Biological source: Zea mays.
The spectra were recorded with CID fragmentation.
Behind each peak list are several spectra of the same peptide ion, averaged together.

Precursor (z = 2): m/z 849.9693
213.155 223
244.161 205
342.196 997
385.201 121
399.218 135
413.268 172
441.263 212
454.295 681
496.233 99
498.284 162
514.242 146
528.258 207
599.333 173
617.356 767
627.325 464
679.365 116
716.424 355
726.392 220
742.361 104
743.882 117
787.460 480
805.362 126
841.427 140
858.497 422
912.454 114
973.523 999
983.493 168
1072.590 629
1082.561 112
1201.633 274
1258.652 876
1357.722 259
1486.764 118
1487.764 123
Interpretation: VLEVGEVDAAVYPLPK
Match confidence: 99%
Modified residues: none | Matched intensity: 94%
Identified fragments: y(2) = 244.16; y(4) = 454.30; y(5) = 617.36; y(6) = 716.42; y(7) = 787.46; y(8) = 858.50; y(9) = 973.52; y(10) = 1072.59; y(11) = 1201.63; y(12) = 1258.65; y(13) = 1357.72; y(13)++ = 679.37; y(14) = 1486.76; y(14)++ = 743.88; b(2) = 213.16; b(3) = 342.20; b(4) = 441.26; b(5) = 498.28; b(6) = 627.33; b(7) = 726.39; b(8) = 841.43; b(9) = 912.45; b(10) = 983.49; b(11) = 1082.56; a(4) = 413.27; a(6) = 599.33; internal VGEV = 385.20; internal LEVG = 399.22; y(14) 13C = 1487.76